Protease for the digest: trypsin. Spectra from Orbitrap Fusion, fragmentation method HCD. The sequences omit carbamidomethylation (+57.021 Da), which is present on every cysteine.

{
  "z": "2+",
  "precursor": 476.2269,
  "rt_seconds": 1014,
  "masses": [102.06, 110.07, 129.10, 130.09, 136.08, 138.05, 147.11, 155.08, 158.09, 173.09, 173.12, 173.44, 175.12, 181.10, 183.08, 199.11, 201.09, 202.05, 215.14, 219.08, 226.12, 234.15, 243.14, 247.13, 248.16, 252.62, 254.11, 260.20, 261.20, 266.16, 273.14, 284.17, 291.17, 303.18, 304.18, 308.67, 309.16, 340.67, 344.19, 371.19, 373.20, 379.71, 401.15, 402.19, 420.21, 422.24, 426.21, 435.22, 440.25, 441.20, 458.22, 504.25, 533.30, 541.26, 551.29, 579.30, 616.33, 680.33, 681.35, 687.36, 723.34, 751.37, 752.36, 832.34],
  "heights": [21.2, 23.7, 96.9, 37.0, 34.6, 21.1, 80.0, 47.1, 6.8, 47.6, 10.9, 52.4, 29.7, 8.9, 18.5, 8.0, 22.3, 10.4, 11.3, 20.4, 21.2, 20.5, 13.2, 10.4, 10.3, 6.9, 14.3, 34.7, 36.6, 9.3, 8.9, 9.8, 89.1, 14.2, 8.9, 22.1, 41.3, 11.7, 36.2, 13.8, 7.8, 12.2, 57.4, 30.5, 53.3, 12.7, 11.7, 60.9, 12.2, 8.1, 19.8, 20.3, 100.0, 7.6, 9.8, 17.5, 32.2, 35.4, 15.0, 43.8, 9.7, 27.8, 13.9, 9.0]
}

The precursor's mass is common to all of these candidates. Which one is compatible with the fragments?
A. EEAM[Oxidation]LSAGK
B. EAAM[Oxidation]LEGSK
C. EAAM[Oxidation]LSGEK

Answer B: EAAM[Oxidation]LEGSK.

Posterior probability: 99%
Assignments: 147.11 is y1 | 234.15 is y2 | 291.17 is y3 | 420.21 is y4 | 533.30 is y5 | 680.33 is y6 | 340.67 is y6 2+ | 751.37 is y7 | 201.09 is b2 | 129.10 is y1-H2O | 130.09 is y1-NH3 | 616.33 is y6-CH4SO | 687.36 is y7-CH4SO | 183.08 is b2-H2O | 254.11 is b3-H2O | 401.15 is b4-H2O | 102.06 is a1 | 173.09 is a2